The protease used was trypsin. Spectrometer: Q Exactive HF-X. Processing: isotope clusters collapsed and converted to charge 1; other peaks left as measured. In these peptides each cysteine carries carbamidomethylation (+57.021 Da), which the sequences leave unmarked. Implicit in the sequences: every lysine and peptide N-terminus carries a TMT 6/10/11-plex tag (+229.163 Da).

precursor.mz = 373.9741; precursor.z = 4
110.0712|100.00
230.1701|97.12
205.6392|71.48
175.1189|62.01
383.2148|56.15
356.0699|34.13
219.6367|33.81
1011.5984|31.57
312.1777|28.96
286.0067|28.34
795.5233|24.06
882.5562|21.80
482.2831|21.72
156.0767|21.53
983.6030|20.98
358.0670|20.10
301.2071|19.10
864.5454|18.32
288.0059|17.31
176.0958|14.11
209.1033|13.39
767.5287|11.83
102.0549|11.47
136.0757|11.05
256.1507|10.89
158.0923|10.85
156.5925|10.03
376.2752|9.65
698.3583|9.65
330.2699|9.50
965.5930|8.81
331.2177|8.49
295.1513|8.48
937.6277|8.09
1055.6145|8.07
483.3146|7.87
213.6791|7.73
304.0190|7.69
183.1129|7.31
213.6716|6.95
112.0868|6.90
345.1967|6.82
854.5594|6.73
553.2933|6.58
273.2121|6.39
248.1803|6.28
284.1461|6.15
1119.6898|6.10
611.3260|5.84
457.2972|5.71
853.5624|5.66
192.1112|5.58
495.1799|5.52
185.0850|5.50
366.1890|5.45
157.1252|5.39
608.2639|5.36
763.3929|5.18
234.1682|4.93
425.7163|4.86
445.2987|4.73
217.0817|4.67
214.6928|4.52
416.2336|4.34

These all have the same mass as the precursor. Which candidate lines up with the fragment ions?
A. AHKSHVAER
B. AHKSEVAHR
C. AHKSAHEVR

AHKSEVAHR, labeled B. Count of matched b and y ions: 8 for A, 14 for B and 8 for C.

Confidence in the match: almost certain, 99%
Marked peaks: {"Imm-E": 102.0549, "Imm-H": 110.0712, "Imm-R-NH3": 112.0868, "y2²⁺": 156.5925, "y1-NH3": 158.0923, "y1": 175.1189, "y3²⁺": 192.1112, "internal AH": 209.1033, "internal SE": 217.0817, "b2²⁺": 219.6367, "whole tag": 230.1701, "a1": 273.2121, "y2-NH3": 295.1513, "b1": 301.2071, "y2": 312.1777, "y3-NH3": 366.1890, "y3": 383.2148, "internal KS": 445.2987, "y4": 482.2831, "y5": 611.3260, "y6": 698.3583, "a3": 767.5287, "b3": 795.5233, "a4": 854.5594, "b4-H2O": 864.5454, "b4": 882.5562, "a5": 983.6030, "b5": 1011.5984, "y7": 1055.6145}